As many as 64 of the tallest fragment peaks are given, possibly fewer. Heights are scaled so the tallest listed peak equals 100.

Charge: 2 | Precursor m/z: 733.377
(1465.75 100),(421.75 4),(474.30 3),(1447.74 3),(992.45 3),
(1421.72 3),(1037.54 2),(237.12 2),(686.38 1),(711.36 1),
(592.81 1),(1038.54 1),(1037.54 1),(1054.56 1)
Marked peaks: y4+ (474.30) | y6+ +PD (686.38) | y7++ +R (421.75) | y9+ +PD (1054.56) | b8+ (992.45) | y9-NH3+ (1037.54) | y10-NH3++ (592.81) | a2+ (237.12) | prec+ (1465.75) | y9-NH3+ isotope (1038.54)
Candidate: TYFPDRPDVLSR (fairly high, 90%)
Explained intensity: 93%
Bonds covered: 4 of 11
Peptide ends: one end was not made by the enzyme

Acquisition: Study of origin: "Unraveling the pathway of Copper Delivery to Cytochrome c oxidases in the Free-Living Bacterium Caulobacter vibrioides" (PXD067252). Material from Caulobacter vibrioides NA1000 was analysed. Recorded for this sample: strain: NA1000; material: whole cells. The peptides come from proteins digested with trypsin. MS/MS acquired on timsTOF Pro.